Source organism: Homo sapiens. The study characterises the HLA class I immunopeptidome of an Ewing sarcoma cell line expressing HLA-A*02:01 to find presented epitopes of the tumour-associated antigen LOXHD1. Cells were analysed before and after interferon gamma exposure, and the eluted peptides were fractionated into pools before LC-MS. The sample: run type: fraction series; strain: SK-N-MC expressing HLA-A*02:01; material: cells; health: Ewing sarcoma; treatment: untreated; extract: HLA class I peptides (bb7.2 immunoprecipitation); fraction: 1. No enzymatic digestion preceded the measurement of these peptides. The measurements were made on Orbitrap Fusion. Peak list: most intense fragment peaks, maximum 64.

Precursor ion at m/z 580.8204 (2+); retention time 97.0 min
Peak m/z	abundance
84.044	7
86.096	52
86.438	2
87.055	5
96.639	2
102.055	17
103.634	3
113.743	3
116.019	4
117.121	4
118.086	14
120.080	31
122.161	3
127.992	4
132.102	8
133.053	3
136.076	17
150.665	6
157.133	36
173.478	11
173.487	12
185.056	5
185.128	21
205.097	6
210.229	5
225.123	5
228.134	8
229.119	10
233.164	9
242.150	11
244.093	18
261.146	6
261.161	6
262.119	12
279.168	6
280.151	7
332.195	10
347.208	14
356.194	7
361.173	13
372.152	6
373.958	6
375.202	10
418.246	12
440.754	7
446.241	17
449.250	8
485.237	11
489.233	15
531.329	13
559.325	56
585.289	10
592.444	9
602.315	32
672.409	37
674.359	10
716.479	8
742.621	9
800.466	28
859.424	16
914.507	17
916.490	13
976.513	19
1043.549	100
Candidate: AIFGGILQNEV
Probability: 0.99
Close rivals: none close
Error: +2.2 ppm | Intensity explained: 76% | Backbone bonds with an ion: 8 of 10 | From protein: Ubiquitin carboxyl-terminal hydrolase 3 (USP3, Q9Y6I4) | Species: Homo sapiens | Precursor neutral mass: 1159.626 Da
Annotation:
84.04	immonium E-H2O
86.10	immonium L/I
87.06	immonium N
102.06	immonium E
118.09	y1
120.08	immonium F
157.13	a2
185.13	b2
205.10	FG internal
228.13	GGI internal
229.12	y2-H2O
233.16	IF-CO internal
242.15	LQ internal
244.09	NE internal
261.16	IF internal
262.12	FGG internal
332.20	b3
356.19	LQN internal
361.17	y3
372.15	QNE internal
375.20	IFGG internal
418.25	a5
446.24	b5
485.24	LQNE internal
489.23	y4
531.33	a6
559.33	b6
585.29	y5-NH3
602.32	y5
672.41	b7
800.47	b8
914.51	b9
976.51	y9
1043.55	b10